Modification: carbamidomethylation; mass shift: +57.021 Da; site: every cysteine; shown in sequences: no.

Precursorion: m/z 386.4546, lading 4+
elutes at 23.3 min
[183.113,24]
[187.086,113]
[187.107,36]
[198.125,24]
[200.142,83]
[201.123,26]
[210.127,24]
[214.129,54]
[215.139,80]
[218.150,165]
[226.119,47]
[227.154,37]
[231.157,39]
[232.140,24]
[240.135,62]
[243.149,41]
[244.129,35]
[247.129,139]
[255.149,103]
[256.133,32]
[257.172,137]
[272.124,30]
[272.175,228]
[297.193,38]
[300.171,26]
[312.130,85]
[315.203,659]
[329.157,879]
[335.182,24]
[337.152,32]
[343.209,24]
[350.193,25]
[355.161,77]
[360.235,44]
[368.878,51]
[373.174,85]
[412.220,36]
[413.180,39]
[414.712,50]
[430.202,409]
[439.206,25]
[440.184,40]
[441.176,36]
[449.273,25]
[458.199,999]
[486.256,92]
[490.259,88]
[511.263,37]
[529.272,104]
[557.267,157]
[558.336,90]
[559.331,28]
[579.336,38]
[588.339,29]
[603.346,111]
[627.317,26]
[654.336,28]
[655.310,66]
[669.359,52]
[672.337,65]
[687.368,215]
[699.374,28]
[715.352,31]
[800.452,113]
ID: RGDEVWIEKDPAK
Assignment confidence: 99%
PTMs: none
Formula: C68H107N19O22
Theoretical neutral mass: 1541.7838 Da
Matched intensity: 69%
Bond coverage: 8 of 12
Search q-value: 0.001
Order taken from the database: R1-G2, E8-D10, A12-K13
Peak labels: 218.15 is y2+; 315.20 is y3+; 687.37 is y6+; 800.45 is y7+; 214.13 is b2+; 329.16 is b3+; 458.20 is b4+; 557.27 is b5+; 201.12 is y2-NH3+; 297.19 is y3-H2O+; 412.22 is y4-H2O+; 669.36 is y6-H2O+; 335.18 is y6-H2O++; 312.13 is b3-NH3+; 440.18 is b4-H2O+; 441.18 is b4-NH3+; 430.20 is a4+; 529.27 is a5+; 244.13 is int KD; 272.18 is int WI-CO; 300.17 is int WI; 355.16 is int EKD-H2O; 373.17 is int EKD; 486.26 is int IEKD

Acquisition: Protein digestion was performed with trypsin. Instrument: Q Exactive; fragmentation: HCD.